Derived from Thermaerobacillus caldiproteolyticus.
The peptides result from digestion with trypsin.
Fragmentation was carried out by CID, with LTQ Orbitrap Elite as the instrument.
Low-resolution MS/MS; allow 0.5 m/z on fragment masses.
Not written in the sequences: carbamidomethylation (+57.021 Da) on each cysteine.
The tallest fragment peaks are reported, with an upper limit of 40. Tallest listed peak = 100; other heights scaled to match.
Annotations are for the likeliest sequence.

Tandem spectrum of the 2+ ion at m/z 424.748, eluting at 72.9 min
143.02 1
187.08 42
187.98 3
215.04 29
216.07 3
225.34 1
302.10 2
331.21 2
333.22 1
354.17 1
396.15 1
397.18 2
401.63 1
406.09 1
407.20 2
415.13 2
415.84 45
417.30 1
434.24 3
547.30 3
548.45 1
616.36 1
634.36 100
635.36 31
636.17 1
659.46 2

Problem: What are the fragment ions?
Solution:
y3: 434.24
y4: 547.30
y5: 634.36
b2: 215.04
b4-H2O: 397.18
a2: 187.08
p-H2O++: 415.84
y4 M+1: 548.45
y5 M+1: 635.36

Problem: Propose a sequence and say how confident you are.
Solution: TLSITWK
P(correct): 98%

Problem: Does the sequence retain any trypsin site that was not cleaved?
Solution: It has none.